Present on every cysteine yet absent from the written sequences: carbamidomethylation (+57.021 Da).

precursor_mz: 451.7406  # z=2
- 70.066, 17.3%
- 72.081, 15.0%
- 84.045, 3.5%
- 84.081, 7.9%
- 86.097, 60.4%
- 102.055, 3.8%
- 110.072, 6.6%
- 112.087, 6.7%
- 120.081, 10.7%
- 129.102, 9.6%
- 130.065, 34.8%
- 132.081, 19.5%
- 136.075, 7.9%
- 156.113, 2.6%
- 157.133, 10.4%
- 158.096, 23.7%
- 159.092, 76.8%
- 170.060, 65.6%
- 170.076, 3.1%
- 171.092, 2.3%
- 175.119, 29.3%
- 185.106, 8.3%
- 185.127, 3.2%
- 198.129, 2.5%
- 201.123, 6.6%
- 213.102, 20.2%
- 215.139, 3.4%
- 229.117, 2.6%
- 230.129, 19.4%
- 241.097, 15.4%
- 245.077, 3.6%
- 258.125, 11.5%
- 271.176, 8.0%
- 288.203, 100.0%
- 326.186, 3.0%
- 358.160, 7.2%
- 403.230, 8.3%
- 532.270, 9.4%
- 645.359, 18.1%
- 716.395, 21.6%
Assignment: WALEDLR
Match confidence: almost certain
Modified residues: none
Monoisotopic mass: 901.4658 Da
Precursor mass error: +1.0 ppm
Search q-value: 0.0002
Protein: Methylthioribose-1-phosphate isomerase (mtnA, A0A1I7MYN7)
Protein positions: 98-104
Order not shown by the fragments: none
Marked peaks: [(175.119, "y1"), (288.203, "y2"), (403.230, "y3"), (532.270, "y4"), (645.359, "y5"), (716.395, "y6"), (258.125, "b2"), (271.176, "y2-NH3"), (230.129, "a2"), (157.133, "AL-CO internal"), (185.127, "AL internal"), (201.123, "DL-CO internal"), (229.117, "DL internal"), (245.077, "ED internal"), (358.160, "LED internal"), (84.045, "immonium E-H2O"), (86.097, "immonium L/I"), (102.055, "immonium E"), (112.087, "immonium R-NH3"), (159.092, "immonium W")]

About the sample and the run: The sample comes from Hyphomicrobium sp. MC8b. Sample conditions: strain: MC8b; material: cells; medium: mineral minimal medium; time: exponential phase; genome: PRJEB40967. Digested with trypsin. Analysis was carried out on Q Exactive HF.